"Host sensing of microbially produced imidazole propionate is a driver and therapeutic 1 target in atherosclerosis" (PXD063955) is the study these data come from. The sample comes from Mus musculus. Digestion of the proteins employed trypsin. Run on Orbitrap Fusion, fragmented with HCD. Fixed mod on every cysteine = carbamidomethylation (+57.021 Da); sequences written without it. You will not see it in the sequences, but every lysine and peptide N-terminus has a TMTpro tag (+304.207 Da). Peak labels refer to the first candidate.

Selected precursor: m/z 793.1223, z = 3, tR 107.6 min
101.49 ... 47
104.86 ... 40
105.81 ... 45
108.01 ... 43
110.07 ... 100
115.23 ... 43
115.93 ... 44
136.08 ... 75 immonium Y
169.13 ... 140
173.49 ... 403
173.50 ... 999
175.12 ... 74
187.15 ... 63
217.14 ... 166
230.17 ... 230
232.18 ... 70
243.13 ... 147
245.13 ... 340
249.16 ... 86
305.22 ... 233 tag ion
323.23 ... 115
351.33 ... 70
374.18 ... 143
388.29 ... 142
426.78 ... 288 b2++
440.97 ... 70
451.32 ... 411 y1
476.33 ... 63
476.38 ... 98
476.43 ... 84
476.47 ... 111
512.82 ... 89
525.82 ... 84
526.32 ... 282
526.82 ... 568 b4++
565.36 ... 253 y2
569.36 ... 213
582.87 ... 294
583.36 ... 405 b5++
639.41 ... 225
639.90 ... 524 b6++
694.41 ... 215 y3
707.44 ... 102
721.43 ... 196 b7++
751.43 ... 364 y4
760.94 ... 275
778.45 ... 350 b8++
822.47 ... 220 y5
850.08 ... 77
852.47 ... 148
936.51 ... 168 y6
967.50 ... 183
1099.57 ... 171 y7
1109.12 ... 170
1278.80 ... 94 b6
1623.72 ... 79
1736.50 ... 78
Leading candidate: KDAQ[Deamidated]ILYNAGENK 95%
Elemental formula: C87[13C]21H176N20[15N]6O32 | Intensity explained: 42% | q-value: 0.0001 | Protein: Annexin A3 (Anxa3, O35639) | Neutral mass: 2376.345 Da | Residues whose order the peaks leave open: K1-D2, A3-Q4